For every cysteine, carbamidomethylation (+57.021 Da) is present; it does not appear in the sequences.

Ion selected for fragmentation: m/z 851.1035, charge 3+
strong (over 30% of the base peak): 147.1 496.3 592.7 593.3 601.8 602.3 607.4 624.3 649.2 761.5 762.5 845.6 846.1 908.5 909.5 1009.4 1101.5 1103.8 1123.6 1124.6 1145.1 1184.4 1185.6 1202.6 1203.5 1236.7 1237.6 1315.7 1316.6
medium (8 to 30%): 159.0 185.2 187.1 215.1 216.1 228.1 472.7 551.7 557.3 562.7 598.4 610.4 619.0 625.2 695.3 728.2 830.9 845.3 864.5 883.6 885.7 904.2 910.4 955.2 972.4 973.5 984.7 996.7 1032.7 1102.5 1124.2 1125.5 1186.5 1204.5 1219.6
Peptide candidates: {"MSQLERNIETIINTFHQYSVK": 0.99}
Formula: C112H179N31O35S
Calculated monoisotopic mass: 2550.2901 Da
Error: -0.5 ppm
Bond coverage: 12 of 20
From protein: Protein S100-A9 (S100A9, P06702)
Protein's organism: Homo sapiens
Precursor neutral mass: 2550.289 Da
Residues whose order the peaks leave open: M1-R6, N7-I8, Y18-V20
Assigned peaks: 1123.6 is y9 | 1203.5 is b20++ | 1202.6 is b10 | 1315.7 is b11 | 908.5 is y7 | 761.5 is y6 | 601.8 is b10++ | 147.1 is y1 | 1236.7 is y10 | 1101.5 is b9 | 1009.4 is y8 | 496.3 is y4 | 1316.6 is b11 isotope | 624.3 is y5 | 909.5 is y7 isotope | 845.3 is prec-H2O+++ | 1219.6 is y10-NH3 | 619.0 is y10++ | 904.2 is y15++ | 228.1 is y2-H2O | 972.4 is b8 | 1102.5 is b9 isotope

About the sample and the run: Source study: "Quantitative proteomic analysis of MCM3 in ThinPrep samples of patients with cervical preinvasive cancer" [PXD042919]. Species sampled: Homo sapiens. Proteolysis was carried out with trypsin. MS2 resolution: low (0.5 m/z tolerance).